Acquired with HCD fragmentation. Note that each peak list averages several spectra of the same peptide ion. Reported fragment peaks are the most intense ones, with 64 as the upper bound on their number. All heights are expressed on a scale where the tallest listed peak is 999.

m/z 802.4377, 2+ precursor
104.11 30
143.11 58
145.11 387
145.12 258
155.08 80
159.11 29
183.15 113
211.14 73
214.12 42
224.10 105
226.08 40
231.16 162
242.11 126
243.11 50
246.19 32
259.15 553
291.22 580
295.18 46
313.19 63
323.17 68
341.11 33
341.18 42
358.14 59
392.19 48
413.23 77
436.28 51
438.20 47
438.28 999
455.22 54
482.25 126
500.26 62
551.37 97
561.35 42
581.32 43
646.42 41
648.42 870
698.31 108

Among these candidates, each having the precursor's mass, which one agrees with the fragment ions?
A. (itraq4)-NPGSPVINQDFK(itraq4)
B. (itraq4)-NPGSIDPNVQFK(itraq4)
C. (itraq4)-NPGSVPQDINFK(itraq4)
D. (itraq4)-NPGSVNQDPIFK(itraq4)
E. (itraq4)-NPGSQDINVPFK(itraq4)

(D)
Totals of matched b and y ions: 5 for A, 5 for B, 5 for C, 7 for D and 5 for E.

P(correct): 0.99
Peak labels: y_1 at 291.22, y_2 at 438.28, y_3 at 551.37, y_4 at 648.42, b_1 at 259.15, b_3 at 413.23, b_4 at 500.26, b_4-H2O at 482.25, b_5-H2O at 581.32, a_1 at 231.16, int PG at 155.08, int PI-CO at 183.15, int PI at 211.14, int PGS-H2O at 224.10, int PGS at 242.11, int NQ at 243.11, int PGSV at 341.18, int NQD at 358.14, int PGSVN at 455.22, whole tag at 145.11